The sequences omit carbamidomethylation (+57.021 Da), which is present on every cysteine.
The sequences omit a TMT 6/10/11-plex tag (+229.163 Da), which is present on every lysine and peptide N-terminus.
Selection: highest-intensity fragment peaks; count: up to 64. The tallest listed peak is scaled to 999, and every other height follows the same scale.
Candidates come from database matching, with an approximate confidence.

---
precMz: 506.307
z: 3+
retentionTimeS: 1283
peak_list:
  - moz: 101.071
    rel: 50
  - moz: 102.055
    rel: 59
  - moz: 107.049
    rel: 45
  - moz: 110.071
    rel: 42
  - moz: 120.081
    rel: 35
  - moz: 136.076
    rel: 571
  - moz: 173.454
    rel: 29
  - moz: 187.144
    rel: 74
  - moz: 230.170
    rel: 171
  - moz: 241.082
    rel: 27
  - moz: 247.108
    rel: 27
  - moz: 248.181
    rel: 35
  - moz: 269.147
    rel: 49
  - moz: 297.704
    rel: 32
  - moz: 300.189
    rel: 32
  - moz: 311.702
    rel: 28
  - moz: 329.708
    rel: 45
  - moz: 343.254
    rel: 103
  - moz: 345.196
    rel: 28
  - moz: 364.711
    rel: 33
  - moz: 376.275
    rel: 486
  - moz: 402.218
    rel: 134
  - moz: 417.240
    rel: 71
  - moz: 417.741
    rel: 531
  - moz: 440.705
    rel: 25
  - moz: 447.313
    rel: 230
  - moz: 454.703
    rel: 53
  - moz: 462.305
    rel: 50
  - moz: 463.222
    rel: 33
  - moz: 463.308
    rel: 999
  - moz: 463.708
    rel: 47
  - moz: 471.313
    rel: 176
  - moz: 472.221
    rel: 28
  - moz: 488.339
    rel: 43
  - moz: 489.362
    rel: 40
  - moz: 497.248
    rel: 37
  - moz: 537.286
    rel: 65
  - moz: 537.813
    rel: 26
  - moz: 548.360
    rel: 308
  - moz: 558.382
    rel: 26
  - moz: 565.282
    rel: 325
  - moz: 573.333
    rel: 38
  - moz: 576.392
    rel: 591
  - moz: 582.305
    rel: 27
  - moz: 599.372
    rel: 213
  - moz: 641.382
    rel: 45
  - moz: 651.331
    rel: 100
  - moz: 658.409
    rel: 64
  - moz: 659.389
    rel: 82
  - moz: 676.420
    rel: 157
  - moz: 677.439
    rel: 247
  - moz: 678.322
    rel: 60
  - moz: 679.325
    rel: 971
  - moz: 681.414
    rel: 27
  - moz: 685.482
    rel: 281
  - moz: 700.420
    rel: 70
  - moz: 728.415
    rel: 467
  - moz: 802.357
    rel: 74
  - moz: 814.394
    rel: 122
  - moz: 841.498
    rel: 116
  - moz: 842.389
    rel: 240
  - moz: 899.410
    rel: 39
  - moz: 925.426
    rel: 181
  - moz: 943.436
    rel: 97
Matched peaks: y1 376.275 | y2 447.313 | y3 548.360 | y4 676.420 | b1 343.254 | b2 471.313 | b3 599.372 | b4 728.415 | b5 841.498 | y4-H2O 658.409 | y4-NH3 659.389 | y4-H2O 2+ 329.708 | a4 700.420 | imm Q 101.071 | imm E 102.055 | whole tag 230.170
First choice: IQQELQTAK - confident
PTMs: only the fixed ones; Formula: C61[13C]8H119N15[15N]2O20; Monoisotopic mass: 1515.9026 Da; Explained intensity: 29%; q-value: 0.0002; Order not fixed by the main ion series: none
Probable second peptide in the scan: DGYNYTLSK (3+, m/z 506.94): b2 402.218 | y2 463.308 | b3 565.282 | y3 576.392 | y4 677.439 | b4 679.325 | b5 842.389 | b6 943.436

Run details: The sample material stems from Homo sapiens. The sample: material: sperm from semen; clinical group: normal. Proteins were proteolysed with trypsin. Mass spectrometer: Orbitrap Fusion. Fragmentation method: HCD.